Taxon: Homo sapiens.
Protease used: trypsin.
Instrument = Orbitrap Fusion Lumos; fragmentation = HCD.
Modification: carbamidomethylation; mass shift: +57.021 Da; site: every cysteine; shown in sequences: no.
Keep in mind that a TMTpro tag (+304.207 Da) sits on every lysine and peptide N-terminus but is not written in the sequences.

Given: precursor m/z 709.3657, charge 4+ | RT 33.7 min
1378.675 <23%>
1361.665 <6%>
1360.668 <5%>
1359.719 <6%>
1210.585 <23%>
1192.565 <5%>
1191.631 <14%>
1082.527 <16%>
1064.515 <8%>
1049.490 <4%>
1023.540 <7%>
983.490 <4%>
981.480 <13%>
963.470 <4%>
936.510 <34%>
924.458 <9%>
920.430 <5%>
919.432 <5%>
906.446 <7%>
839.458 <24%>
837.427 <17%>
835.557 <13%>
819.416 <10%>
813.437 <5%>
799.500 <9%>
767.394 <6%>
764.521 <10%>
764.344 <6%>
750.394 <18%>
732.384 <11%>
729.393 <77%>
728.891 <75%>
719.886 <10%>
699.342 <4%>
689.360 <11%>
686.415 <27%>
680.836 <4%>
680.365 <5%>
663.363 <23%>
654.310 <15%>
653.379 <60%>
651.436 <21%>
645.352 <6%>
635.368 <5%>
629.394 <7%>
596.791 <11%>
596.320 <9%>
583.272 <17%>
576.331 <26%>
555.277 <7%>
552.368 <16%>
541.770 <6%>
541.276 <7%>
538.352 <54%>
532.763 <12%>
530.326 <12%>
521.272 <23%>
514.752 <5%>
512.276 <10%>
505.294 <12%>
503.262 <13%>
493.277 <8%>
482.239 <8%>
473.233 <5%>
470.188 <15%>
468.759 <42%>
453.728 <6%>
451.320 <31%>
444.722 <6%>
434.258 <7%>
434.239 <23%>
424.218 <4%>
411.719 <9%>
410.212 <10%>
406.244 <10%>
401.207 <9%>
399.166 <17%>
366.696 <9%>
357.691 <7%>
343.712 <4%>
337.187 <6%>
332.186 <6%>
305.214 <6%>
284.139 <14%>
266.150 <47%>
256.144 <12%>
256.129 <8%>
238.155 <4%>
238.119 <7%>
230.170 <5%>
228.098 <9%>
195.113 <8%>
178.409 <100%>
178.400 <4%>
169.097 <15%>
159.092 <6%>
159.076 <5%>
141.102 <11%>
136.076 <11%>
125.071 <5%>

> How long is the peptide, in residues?
Residues: 23.

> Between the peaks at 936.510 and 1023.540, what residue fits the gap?
The observed gap, 87.030, agrees with the residue mass of serine (S), 87.032.

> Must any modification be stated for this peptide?
None.

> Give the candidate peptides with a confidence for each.
EAASSSSGTQPAPPAPASPWDSK
Est. probability: 0.99

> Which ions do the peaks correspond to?
141.10 internal PA-CO, 159.08 internal AS, 159.09 W immonium, 169.10 internal PA, 195.11 internal PP, 238.12 internal PAS-H2O, 256.13 internal PAS, 256.14 internal PW-CO, 266.15 internal PAP, 284.14 internal PW, 305.21 tag ion, 337.19 internal APPA, 399.17 internal PWD, 411.72 y4-NH3²⁺, 424.22 internal PAPAS, 434.24 internal PAPPA, 434.26 b1, 451.32 y1, 468.76 y5²⁺, 505.29 b2, 512.28 y6²⁺, 521.27 internal PPAPAS, 538.35 y2, 576.33 b3, 596.32 y8²⁺, 635.37 y3-H2O, 645.35 b4-H2O, 653.38 y3, 663.36 b4, 680.37 y10²⁺, 719.89 y11-H2O²⁺, 728.89 y11²⁺, 729.39 y11²⁺+i, 732.38 b5-H2O, 750.39 b5, 819.42 b6-H2O, 837.43 b6, 839.46 y4, 906.45 b7-H2O, 924.46 b7, 936.51 y5, 963.47 b8-H2O, 981.48 b8, 1023.54 y6, 1064.52 b9-H2O, 1082.53 b9, 1191.63 y8, 1192.57 b10-H2O, 1210.59 b10, 1359.72 y10, 1360.67 b12-H2O, 1361.67 b12-H2O+i, 1378.68 b12

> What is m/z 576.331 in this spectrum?
Peak at m/z 576.331, assigned b3: the first 3 residues (EAA), charge 1+.

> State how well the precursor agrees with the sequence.
Theoretical m/z = 709.3668, thus error = -1.5 ppm.

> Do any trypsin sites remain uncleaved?
Count: 0.